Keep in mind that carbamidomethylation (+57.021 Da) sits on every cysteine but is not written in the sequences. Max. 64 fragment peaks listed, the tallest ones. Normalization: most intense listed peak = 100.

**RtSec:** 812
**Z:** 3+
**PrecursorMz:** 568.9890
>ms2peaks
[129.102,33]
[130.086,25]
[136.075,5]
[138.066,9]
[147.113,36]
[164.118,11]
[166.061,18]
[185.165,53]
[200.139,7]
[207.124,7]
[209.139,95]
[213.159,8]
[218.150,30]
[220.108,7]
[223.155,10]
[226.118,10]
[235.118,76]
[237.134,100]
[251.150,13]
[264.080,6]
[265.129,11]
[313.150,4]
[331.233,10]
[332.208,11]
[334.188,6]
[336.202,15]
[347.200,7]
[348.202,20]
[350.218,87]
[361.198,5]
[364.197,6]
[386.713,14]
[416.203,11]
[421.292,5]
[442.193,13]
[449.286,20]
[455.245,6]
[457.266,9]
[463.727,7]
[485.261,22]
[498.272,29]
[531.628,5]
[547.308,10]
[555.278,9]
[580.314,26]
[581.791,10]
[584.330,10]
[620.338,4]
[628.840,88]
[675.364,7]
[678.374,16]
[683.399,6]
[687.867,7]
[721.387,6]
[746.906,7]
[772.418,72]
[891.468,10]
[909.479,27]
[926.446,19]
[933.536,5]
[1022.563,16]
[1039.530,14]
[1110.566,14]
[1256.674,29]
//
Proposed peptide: IVHVPHIHPQSEIAK
Est. probability: 99%
Modified residues: none | Error: -1.1 ppm | Bond coverage: 12 of 14 | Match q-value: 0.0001 | Species: Acetivibrio thermocellus
Peaks accounted for: y1-H2O (129.102), y1-NH3 (130.086), y1 (147.113), a2 (185.165), y2-H2O (200.139), internal-PH-CO (207.124), internal-VH-CO (209.139), b2 (213.159), y2 (218.150), internal-HI-CO (223.155), internal-PQ (226.118), internal-PH (235.118), internal-VH (237.134), internal-HI (251.150), internal-PQS (313.150), y3 (331.233), b3-H2O (332.208), internal-HVP (334.188), internal-VHV (336.202), internal-PHI (348.202), b3 (350.218), y7++ (386.713), a4 (421.292), internal-PQSE (442.193), b4 (449.286), y8++ (455.245), internal-PHIH (485.261), y13+++ (498.272), y5 (547.308), internal-PQSEI (555.278), y10++ (580.314), y11++ (628.840), y6 (675.364), y12++ (678.374), b6 (683.399), b12++ (687.867), y13++ (746.906), y7 (772.418), y8-H2O (891.468), y8 (909.479), b8 (933.536), y9 (1022.563), y11 (1256.674)

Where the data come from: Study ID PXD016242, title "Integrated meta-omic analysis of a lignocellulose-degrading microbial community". Sample conditions: organism: SEM1b microbial consortium (Ruminiclostridium thermocellum, Coprothermobacter proteolyticus, Methanothermobacter thermautotrophicus and others); material: cells from culture; medium: spruce cellulose medium; time: 13 h. Protein digestion was performed with trypsin. Instrument: Q Exactive; fragmentation: HCD.